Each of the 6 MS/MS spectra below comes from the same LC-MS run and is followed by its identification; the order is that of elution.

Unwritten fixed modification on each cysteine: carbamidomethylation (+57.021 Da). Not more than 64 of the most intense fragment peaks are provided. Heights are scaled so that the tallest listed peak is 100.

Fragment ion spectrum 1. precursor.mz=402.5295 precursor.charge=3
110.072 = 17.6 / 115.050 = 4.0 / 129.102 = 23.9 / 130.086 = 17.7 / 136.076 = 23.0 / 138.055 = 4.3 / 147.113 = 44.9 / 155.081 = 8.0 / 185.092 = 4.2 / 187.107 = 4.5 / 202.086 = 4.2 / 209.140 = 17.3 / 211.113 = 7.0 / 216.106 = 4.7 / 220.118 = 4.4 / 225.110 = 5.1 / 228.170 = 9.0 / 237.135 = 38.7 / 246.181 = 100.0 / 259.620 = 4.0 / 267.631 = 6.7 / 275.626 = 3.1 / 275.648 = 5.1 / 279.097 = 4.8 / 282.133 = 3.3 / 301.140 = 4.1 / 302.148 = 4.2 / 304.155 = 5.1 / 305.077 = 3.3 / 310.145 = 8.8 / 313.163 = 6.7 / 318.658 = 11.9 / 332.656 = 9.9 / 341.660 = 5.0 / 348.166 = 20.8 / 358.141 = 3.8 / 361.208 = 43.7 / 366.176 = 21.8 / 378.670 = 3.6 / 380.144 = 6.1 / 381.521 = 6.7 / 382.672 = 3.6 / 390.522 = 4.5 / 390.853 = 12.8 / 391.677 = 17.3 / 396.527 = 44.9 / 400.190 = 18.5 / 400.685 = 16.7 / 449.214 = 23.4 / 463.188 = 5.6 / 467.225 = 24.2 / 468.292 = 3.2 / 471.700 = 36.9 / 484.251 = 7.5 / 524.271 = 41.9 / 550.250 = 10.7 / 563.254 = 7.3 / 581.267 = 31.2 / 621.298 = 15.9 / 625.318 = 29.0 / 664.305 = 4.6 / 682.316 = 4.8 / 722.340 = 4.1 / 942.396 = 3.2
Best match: HVETNTYDVK - firm
Formula: C52H80N14O19
Calculated monoisotopic mass: 1204.5724 Da
Peak annotations: 110.072 = imm H | 129.102 = y1-H2O | 130.086 = y1-NH3 | 136.076 = imm Y | 147.113 = y1 | 209.140 = a2 | 225.110 = b4-H2O(2+) | 228.170 = y2-H2O | 237.135 = b2 | 246.181 = y2 | 279.097 = int. YD | 282.133 = b5-H2O(2+) | 304.155 = y5-H2O(2+) | 313.163 = y5(2+) | 332.656 = b6-H2O(2+) | 341.660 = b6(2+) | 348.166 = b3-H2O | 361.208 = y3 | 366.176 = b3 | 380.144 = int. TYD | 396.527 = prec-H2O(3+) | 449.214 = b4-H2O | 467.225 = b4 | 471.700 = b8-H2O(2+) | 524.271 = y4 | 563.254 = b5-H2O | 581.267 = b5 | 625.318 = y5 | 664.305 = b6-H2O | 682.316 = b6 | 722.340 = y6-NH3 | 942.396 = b8-H2O

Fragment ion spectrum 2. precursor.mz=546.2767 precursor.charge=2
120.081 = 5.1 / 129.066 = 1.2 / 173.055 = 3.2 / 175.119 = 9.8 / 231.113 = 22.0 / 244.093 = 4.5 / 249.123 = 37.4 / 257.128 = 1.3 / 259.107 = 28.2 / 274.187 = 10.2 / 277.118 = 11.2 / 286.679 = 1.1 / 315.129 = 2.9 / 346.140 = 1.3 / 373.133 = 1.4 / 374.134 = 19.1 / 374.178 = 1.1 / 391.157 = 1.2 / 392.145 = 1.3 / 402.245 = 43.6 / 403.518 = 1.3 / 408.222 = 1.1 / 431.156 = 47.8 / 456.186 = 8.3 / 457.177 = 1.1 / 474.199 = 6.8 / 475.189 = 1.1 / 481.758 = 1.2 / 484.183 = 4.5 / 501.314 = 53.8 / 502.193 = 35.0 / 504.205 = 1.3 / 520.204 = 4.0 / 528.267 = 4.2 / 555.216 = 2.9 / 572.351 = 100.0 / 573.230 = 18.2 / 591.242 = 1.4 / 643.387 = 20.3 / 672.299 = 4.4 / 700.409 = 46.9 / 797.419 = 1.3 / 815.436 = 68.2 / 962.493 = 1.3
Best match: Q(deam)FDGAAVQVR - firm
Formula: C47H74N14O16
Calculated monoisotopic mass: 1090.5407 Da
Peak annotations: 120.081 = imm F | 129.066 = int. GA | 173.055 = int. DG | 175.119 = y1 | 244.093 = int. DGA | 249.123 = a2 | 259.107 = b2-H2O | 274.187 = y2 | 277.118 = b2 | 286.679 = y5(2+) | 315.129 = int. DGAA | 374.134 = b3-H2O | 392.145 = b3 | 402.245 = y3 | 408.222 = y8(2+) | 431.156 = b4-H2O | 481.758 = y9(2+) | 501.314 = y4 | 502.193 = b5-H2O | 520.204 = b5 | 572.351 = y5 | 573.230 = b6-H2O | 591.242 = b6 | 643.387 = y6 | 672.299 = b7-H2O | 700.409 = y7 | 797.419 = y8-H2O | 815.436 = y8

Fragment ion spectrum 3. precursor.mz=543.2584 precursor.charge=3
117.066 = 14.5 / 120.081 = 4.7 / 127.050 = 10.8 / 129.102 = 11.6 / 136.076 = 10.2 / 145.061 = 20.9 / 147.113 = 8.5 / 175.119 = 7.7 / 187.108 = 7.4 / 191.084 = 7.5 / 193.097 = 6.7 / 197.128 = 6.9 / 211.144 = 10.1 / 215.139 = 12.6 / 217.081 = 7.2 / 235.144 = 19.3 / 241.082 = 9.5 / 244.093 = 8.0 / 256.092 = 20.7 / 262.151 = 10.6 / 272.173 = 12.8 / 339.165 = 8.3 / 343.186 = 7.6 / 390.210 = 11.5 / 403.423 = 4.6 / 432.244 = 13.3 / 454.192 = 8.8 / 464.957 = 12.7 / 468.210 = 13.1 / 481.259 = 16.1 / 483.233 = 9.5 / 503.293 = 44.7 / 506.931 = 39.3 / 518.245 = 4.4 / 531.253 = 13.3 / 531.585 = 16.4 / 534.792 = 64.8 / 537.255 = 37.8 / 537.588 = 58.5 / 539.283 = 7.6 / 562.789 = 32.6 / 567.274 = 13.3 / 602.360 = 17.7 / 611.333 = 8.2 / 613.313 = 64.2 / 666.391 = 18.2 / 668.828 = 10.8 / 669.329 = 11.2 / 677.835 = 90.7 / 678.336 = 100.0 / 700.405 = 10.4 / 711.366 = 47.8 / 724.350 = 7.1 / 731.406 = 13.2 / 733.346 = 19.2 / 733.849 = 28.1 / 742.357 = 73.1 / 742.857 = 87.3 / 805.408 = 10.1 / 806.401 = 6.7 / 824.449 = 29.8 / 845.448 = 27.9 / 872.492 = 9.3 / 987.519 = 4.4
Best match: GSEETYRPEFPSTK - firm
Formula: C71H106N18O26
Calculated monoisotopic mass: 1626.7526 Da
Peak annotations: 117.066 = a2 | 120.081 = imm F | 127.050 = b2-H2O | 129.102 = y1-H2O | 136.076 = imm Y | 145.061 = b2 | 147.113 = y1 | 217.081 = int. SE | 256.092 = b3-H2O | 432.244 = y4 | 481.259 = y8(2+) | 537.255 = prec-H2O(3+) | 537.588 = prec-H2O(3+) isotope | 562.789 = y9(2+) | 613.313 = y10(2+) | 668.828 = y11-H2O(2+) | 669.329 = y11-H2O(2+) isotope | 677.835 = y11(2+) | 678.336 = y11(2+) isotope | 733.346 = y12-H2O(2+) | 733.849 = y12-NH3(2+) | 742.357 = y12(2+) | 742.857 = y12(2+) isotope | 805.408 = y7

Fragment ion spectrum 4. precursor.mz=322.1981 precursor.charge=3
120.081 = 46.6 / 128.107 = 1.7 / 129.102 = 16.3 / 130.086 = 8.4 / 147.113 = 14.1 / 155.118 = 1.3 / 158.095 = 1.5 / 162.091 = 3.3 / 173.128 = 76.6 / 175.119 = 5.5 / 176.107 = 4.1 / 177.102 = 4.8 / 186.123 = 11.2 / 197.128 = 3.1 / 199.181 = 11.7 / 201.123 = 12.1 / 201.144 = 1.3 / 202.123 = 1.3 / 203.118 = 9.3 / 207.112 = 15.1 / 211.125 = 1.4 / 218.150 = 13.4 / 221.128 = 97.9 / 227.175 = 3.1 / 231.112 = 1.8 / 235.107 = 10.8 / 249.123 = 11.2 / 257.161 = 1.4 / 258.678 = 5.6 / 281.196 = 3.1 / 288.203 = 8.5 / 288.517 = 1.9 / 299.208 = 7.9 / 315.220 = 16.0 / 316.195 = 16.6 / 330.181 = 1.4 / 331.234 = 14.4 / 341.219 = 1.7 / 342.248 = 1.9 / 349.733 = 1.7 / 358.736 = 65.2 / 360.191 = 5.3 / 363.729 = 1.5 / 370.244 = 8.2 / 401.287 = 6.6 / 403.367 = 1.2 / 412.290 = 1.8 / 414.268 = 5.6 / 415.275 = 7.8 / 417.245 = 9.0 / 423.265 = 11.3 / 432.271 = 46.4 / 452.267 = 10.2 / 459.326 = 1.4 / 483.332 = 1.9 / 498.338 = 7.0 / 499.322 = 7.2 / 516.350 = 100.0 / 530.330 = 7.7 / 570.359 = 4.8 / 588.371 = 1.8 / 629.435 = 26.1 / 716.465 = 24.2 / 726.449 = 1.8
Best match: TFSIGKIAK - firm
Formula: C45H77N11O12
Calculated monoisotopic mass: 963.5753 Da
Peak annotations: 120.081 = imm F | 129.102 = y1-H2O | 130.086 = y1-NH3 | 147.113 = y1 | 186.123 = int. GK | 201.123 = y2-NH3 | 207.112 = int. FS-CO | 218.150 = y2 | 221.128 = a2 | 231.112 = b2-H2O | 235.107 = int. FS | 249.123 = b2 | 258.678 = y5(2+) | 288.517 = y8(3+) | 299.208 = int. IGK | 315.220 = y6(2+) | 316.195 = prec-H2O(3+) | 331.234 = y3 | 349.733 = y7-H2O(2+) | 358.736 = y7(2+) | 370.244 = int. GKIA | 412.290 = int. IGKI | 423.265 = y8-H2O(2+) | 432.271 = y8(2+) | 459.326 = y4 | 499.322 = y5-NH3 | 516.350 = y5 | 629.435 = y6 | 716.465 = y7

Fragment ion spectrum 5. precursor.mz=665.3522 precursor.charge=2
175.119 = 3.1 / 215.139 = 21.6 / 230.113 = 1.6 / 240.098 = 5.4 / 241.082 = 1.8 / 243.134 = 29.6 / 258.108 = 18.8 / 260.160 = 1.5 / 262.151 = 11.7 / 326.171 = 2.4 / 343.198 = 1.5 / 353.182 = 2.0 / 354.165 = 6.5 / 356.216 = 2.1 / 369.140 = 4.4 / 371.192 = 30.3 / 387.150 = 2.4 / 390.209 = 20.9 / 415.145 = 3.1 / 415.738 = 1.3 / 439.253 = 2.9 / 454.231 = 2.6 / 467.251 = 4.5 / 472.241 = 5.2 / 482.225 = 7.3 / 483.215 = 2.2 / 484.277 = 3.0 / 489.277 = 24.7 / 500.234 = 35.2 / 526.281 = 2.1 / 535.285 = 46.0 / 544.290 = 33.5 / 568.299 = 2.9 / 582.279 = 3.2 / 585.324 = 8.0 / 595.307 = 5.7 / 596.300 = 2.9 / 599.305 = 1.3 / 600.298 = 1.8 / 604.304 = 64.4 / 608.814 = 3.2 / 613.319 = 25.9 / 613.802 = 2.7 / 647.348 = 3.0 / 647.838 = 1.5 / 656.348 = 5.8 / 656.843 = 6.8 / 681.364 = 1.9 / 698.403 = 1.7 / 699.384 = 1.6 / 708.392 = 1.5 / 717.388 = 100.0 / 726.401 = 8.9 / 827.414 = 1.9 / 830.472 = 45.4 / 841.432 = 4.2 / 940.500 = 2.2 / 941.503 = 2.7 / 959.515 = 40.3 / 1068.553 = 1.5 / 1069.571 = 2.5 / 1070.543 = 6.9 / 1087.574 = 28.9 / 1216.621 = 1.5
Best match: LQ(deam)QEILDVQSR - firm
Formula: C56H96N16O21
Calculated monoisotopic mass: 1328.6936 Da
Peak annotations: 175.119 = y1 | 215.139 = a2 | 230.113 = int. Q(deam)Q-CO | 243.134 = b2 | 258.108 = int. Q(deam)Q | 262.151 = y2 | 343.198 = a3 | 353.182 = b3-H2O | 354.165 = b3-NH3 | 356.216 = int. EIL | 369.140 = int. Q(deam)QE-H2O | 371.192 = b3 | 387.150 = int. Q(deam)QE | 390.209 = y3 | 415.738 = y7(2+) | 472.241 = a4 | 482.225 = b4-H2O | 484.277 = int. QEIL | 489.277 = y4 | 500.234 = b4 | 535.285 = y9-H2O(2+) | 544.290 = y9(2+) | 585.324 = a5 | 595.307 = b5-H2O | 600.298 = y10-NH3(2+) | 604.304 = y5 | 608.814 = y10(2+) | 613.319 = b5 | 656.348 = prec-H2O(2+) | 656.843 = prec-NH3(2+) | 698.403 = a6 | 699.384 = y6-H2O | 708.392 = b6-H2O | 717.388 = y6 | 726.401 = b6 | 830.472 = y7 | 841.432 = b7 | 940.500 = b8 | 941.503 = y8-H2O | 959.515 = y8 | 1068.553 = b9 | 1069.571 = y9-H2O | 1070.543 = y9-NH3 | 1087.574 = y9 | 1216.621 = y10

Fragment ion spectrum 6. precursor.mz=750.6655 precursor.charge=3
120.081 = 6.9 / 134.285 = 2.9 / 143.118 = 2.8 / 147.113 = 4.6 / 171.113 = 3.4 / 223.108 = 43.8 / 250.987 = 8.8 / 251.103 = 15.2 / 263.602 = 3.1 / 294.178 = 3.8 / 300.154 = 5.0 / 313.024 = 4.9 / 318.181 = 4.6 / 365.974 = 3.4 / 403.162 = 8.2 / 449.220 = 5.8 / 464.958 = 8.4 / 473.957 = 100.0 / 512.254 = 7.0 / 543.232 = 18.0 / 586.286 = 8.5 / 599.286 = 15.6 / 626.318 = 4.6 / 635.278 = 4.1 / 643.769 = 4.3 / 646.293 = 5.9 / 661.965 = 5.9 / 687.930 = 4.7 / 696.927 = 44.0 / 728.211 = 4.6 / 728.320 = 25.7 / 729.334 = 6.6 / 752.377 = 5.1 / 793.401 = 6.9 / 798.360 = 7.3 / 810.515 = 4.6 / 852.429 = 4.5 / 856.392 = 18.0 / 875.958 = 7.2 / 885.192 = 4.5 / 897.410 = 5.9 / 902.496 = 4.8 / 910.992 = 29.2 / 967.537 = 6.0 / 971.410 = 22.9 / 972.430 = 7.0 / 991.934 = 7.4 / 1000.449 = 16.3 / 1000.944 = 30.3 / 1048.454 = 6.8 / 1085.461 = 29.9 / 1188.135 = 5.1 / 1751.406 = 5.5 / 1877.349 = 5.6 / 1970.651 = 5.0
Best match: SYPSSTNVETVNDGAESAM(ox)FK - good
Formula: C94H144N24O38S
Calculated monoisotopic mass: 2248.9794 Da
Peak annotations: 120.081 = imm F | 147.113 = y1 | 223.108 = a2 | 251.103 = b2 | 294.178 = y2 | 512.254 = y4 | 543.232 = y10(2+) | 586.286 = int. PSSTNV | 599.286 = y5 | 729.334 = prec-CH4SO(3+) | 856.392 = y8 | 971.410 = y9 | 991.934 = y19-NH3(2+) | 1000.449 = y19(2+) | 1000.944 = y19(2+) isotope | 1048.454 = b10-H2O | 1085.461 = y10

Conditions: Taxonomy: Homo sapiens. Protease used: trypsin. Fragmented by HCD.